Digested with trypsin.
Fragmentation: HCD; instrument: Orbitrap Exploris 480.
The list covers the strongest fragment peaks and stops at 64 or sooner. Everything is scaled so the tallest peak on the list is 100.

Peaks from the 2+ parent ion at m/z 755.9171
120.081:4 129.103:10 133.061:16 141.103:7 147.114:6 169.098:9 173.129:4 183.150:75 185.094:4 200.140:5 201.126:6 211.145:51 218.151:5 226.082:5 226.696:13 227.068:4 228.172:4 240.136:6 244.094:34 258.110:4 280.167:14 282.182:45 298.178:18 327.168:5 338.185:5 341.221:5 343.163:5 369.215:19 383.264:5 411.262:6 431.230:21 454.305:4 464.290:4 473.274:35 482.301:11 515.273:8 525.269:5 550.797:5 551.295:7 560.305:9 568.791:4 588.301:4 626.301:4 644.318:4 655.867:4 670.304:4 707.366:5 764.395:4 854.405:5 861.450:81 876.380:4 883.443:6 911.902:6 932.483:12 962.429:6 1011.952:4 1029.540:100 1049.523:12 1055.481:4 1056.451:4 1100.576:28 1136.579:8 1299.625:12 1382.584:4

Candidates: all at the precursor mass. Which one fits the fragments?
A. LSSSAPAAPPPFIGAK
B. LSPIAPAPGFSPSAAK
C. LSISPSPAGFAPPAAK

Pick B, LSPIAPAPGFSPSAAK. Count the b and y ions that match: 4 for A, 18 for B and 4 for C.

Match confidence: secure, 99%
Fragment annotation:
y1	147.114
y2	218.151
y5	473.274
y6	560.305
y7	707.366
y8	764.395
y9	861.450
y9²⁺	431.230
y10	932.483
y11	1029.540
y11²⁺	515.273
y12	1100.576
y12²⁺	550.797
y14²⁺	655.867
b2	201.126
b3	298.178
b4	411.262
b5	482.301
y1-H2O	129.103
y2-H2O	200.140
b3-H2O	280.167
b5-H2O	464.290
a2	173.129
a4	383.264
a5	454.305
internal AP-CO	141.103
internal AP	169.098
internal PI-CO	183.150
internal SP	185.094
internal PI	211.145
internal APA	240.136
internal PIA	282.182
internal PSAA	327.168
internal SPSA	343.163
internal SPIA	369.215
Imm-F	120.081